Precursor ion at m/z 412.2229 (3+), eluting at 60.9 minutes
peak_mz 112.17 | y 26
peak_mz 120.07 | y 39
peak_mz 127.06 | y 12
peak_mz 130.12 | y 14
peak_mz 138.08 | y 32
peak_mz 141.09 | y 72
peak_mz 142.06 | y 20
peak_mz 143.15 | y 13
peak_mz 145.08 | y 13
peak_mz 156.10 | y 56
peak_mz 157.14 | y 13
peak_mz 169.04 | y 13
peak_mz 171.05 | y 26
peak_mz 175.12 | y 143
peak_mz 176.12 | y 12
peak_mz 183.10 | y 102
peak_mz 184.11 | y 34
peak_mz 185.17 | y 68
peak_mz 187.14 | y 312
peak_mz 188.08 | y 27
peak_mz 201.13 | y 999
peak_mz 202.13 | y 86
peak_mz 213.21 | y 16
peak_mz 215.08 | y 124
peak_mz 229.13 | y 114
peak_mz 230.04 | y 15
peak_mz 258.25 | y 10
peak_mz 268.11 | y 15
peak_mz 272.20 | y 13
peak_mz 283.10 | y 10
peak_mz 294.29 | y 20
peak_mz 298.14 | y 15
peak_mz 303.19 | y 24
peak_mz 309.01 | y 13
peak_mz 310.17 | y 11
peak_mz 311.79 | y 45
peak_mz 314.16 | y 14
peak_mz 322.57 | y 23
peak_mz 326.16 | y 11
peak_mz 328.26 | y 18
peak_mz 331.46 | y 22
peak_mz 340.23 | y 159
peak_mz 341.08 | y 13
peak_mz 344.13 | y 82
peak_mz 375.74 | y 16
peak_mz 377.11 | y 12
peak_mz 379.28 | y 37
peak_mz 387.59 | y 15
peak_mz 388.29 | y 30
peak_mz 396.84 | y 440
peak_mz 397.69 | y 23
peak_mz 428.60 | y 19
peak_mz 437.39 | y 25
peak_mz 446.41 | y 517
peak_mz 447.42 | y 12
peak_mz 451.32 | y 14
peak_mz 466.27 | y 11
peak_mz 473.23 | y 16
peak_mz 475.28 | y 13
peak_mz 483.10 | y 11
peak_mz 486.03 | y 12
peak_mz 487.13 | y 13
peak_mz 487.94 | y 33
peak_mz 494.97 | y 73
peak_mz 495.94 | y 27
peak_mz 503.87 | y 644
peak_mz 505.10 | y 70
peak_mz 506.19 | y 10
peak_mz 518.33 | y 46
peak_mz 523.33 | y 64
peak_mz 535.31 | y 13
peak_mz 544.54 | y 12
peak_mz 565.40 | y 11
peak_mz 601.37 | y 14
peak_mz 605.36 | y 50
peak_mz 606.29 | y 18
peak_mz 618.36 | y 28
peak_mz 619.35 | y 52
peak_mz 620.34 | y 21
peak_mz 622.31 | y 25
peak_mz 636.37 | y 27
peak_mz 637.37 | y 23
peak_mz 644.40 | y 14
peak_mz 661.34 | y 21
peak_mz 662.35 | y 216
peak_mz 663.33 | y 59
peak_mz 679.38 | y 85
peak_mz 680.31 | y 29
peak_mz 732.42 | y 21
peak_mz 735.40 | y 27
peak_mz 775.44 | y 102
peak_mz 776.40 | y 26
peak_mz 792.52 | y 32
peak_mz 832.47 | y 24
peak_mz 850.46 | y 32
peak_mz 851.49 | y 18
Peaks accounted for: y1 (175.12), y5 (622.31), y5++ (311.79), y6 (679.38), y6++ (340.23), y7 (792.52), y7++ (396.84), y8++ (446.41), y9++ (503.87), b2 (229.13), b3 (344.13), b8++ (379.28), y4-NH3 (518.33), y6-NH3 (662.35), y7-NH3 (775.44), a2 (201.13), Imm-F (120.07), y6-NH3 isotope (663.33), y6 isotope (680.31), y7-NH3 isotope (776.40)
First choice: DLDVLGSGFRR (secure)
PTMs: none | Molecular formula: C53H87N17O17 | Mass error: +0.2 ppm | Share of listed intensity explained: 63% | Backbone bonds with an ion: 7 of 10 | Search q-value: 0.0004 | Precursor neutral mass: 1233.647 Da | Order taken from the database: D1-L2, S7-G8, F9-R10

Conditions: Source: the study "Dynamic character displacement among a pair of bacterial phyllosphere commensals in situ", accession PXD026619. Species listed for the study: Rhizobium sp. Leaf68 and Sphingomonas sp. Leaf257. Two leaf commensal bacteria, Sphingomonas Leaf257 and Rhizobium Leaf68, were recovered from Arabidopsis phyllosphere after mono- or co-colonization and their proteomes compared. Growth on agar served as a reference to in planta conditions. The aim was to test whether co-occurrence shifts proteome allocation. The digest was prepared with trypsin. The instrument was Orbitrap Fusion, and the fragmentation method was HCD. The fragment scans are low resolution (about ±0.5 m/z).